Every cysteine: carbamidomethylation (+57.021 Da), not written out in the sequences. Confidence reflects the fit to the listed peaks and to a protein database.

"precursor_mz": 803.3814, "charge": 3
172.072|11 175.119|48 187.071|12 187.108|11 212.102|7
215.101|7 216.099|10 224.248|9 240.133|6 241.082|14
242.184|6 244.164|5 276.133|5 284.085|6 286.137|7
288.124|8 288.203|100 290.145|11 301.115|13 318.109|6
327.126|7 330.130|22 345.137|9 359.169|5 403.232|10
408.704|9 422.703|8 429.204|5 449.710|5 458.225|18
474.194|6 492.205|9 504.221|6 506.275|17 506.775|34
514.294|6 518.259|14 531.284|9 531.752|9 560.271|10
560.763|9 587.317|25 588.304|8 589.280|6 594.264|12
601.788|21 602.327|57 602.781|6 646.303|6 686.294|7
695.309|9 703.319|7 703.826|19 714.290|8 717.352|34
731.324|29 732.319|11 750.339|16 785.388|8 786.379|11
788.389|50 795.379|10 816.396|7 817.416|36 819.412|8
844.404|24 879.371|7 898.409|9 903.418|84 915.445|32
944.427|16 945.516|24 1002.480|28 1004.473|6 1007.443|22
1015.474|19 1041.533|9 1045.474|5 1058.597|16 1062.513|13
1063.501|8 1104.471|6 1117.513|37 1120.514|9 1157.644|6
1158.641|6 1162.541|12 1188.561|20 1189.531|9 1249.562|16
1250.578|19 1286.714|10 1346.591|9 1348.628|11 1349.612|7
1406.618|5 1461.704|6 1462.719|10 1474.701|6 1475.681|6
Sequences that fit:
* NGEGVHHIAFGTADVDADAQDIR - 99%
PTMs: none; Calculated monoisotopic mass: 2407.1153 Da; Precursor error: +2.9 ppm; Backbone bonds with an ion: 19 of 22; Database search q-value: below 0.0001; Protein match: Methylmalonyl-CoA epimerase (mce, A0ABY6IBQ7); Order not fixed by the main ion series: N1-G2, G4-H6
Peak labels: 172.072 = b2, 175.119 = y1, 187.071 = internal GE, 187.108 = internal DV-CO, 215.101 = internal DV, 276.133 = internal AFG, 284.085 = b3-NH3, 288.203 = y2, 301.115 = b3, 330.130 = internal DVD, 403.232 = y3, 422.703 = b8++, 449.710 = b9-NH3++, 458.225 = b9++, 531.284 = y4, 560.271 = b11++, 594.264 = b6, 601.788 = b12-H2O++, 602.327 = y5, 695.309 = b14-NH3++, 703.826 = b14++, 714.290 = b7-NH3, 717.352 = y6, 731.324 = b7, 788.389 = y7, 844.404 = b8, 898.409 = b9-NH3, 903.418 = y8, 915.445 = b9, 1002.480 = y9, 1062.513 = b10, 1117.513 = y10, 1188.561 = y11, 1475.681 = y14-H2O

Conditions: The specimen is from Streptomyces peucetius subsp. caesius. Enzyme used for proteolysis: trypsin. MS instrument: Q Exactive HF | fragmentation: HCD.